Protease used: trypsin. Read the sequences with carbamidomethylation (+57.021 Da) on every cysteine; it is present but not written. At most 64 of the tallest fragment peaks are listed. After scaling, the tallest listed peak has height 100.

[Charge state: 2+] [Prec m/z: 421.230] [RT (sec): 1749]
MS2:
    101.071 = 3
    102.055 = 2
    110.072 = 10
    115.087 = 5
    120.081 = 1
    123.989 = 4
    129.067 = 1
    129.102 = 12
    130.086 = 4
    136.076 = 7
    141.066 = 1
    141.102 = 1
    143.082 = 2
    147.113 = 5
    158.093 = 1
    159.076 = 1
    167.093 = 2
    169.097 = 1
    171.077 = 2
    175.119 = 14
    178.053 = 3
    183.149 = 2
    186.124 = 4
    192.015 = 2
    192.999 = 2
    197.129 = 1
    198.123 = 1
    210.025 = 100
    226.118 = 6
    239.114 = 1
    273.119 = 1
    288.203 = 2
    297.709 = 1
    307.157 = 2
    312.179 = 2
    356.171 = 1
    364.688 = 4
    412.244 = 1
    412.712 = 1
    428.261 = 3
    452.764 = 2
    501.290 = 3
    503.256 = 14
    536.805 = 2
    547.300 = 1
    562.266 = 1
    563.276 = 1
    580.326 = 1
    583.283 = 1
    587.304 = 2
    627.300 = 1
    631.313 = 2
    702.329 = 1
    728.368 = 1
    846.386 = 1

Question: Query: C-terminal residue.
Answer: It is arginine (R).

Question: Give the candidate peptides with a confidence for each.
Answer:
  LPQPSSGR (confidence 0.98)

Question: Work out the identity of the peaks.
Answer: 101.071 [Imm-Q], 158.093 [y1-NH3], 175.119 [y1], 183.149 [a2], 307.157 [y6-H2O++], 356.171 [y7-NH3++], 364.688 [y7++], 412.712 [precursor-NH3++], 503.256 [y5], 631.313 [y6], 728.368 [y7]

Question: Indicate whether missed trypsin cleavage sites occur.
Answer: No.

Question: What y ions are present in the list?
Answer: y1, y5, y6 and y7.

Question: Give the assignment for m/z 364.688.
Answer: That's y7++ at m/z 364.688, in other words the last 7 residues (PQPSSGR), charge 2+.